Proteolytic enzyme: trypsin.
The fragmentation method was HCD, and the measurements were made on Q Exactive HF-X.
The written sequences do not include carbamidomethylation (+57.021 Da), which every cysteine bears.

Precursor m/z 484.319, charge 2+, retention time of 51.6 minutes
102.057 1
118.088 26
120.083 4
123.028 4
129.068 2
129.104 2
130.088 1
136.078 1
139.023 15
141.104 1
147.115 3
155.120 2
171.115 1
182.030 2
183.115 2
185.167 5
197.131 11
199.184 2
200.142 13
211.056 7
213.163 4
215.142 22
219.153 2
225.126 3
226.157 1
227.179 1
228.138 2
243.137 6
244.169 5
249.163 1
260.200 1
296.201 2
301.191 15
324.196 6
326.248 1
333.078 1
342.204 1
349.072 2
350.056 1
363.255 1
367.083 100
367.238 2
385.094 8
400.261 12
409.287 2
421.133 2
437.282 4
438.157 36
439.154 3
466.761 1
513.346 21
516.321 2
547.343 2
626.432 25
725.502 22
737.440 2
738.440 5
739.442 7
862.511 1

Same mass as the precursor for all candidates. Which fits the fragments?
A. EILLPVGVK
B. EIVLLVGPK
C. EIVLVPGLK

Choose B, EIVLLVGPK. Looking at matched b and y ions, we get 4 for A, 10 for B and 8 for C.

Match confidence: very strong
Peak annotations: 102.057 a1+; 129.104 y1-H2O+; 130.088 y1-NH3+; 147.115 y1+; 215.142 a2+; 225.126 b2-H2O+; 226.157 y2-H2O+; 243.137 b2+; 244.169 y2+; 301.191 y3+; 324.196 b3-H2O+; 326.248 internal-IVL; 342.204 b3+; 363.255 y7++; 367.238 internal-LVGP; 400.261 y4+; 437.282 b4-H2O+; 513.346 y5+; 626.432 y6+; 725.502 y7+